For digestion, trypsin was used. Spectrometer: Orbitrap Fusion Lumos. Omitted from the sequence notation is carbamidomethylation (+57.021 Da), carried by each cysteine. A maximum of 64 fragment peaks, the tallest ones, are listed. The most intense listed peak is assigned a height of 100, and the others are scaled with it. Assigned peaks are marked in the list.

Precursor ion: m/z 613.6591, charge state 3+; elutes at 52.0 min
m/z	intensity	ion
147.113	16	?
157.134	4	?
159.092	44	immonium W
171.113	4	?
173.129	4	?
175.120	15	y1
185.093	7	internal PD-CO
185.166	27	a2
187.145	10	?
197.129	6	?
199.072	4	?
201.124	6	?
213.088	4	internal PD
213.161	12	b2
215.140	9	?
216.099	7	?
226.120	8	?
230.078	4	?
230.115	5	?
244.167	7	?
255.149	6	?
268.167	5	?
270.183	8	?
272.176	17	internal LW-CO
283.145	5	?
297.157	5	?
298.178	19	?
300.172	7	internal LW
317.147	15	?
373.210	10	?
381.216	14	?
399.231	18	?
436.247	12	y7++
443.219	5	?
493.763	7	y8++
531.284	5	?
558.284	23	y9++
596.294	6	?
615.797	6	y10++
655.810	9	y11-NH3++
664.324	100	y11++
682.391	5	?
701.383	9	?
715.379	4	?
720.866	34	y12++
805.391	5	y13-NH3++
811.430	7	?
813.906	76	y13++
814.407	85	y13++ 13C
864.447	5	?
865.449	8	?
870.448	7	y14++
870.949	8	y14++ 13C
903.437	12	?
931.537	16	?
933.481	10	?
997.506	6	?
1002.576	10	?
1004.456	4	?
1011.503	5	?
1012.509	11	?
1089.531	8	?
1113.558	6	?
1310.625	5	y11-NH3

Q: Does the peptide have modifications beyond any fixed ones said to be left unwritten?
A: No modification to report.

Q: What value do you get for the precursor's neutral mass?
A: Neutral mass = 3 × (m/z − 1.00728) = 1837.955 Da.

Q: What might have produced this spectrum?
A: VLWLPDEDRANVQQR, secure, 99%

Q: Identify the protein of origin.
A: Glycerophosphoinositol inositolphosphodiesterase GDPD2 (GDPD2, A0A6J2E5P1), residues 387 to 401.

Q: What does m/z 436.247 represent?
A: At m/z 436.247 the ion is y7++, which denotes the last 7 residues (RANVQQR), charge 2+.